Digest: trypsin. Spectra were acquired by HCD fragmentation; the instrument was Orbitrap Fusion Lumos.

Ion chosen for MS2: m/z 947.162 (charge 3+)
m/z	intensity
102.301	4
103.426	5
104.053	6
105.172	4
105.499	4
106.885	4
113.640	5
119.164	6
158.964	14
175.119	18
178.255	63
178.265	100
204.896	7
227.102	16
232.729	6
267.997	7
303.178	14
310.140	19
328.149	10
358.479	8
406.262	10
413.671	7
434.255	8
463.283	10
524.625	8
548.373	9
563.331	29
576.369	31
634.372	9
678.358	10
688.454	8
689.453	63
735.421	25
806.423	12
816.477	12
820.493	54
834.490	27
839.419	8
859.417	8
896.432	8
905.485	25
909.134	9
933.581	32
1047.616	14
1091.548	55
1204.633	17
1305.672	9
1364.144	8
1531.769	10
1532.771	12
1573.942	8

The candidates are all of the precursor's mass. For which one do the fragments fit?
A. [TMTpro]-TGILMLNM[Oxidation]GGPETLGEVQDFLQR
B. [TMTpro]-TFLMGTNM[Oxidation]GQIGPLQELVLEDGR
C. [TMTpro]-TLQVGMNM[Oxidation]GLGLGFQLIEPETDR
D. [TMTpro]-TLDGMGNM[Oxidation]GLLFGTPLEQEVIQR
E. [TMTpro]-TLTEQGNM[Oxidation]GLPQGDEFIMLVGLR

A. Matched b and y ions: 17 for A, 2 for B, 3 for C, 4 for D and 2 for E.

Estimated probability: 99%
Peaks accounted for: y1 = 175.119, y2 = 303.178, y4 = 563.331, y5 = 678.358, y6 = 806.423, y7 = 905.485, y9 = 1091.548, y10 = 1204.633, y11 = 1305.672, y13 = 1531.769, b1 = 406.262, b2 = 463.283, b3 = 576.369, b4 = 689.453, b5 = 820.493, b6 = 933.581, b7 = 1047.616, a3 = 548.373, internal PE = 227.102, internal PET-H2O = 310.140, internal PET = 328.149, imm(M) = 104.053, y13 isotope = 1532.771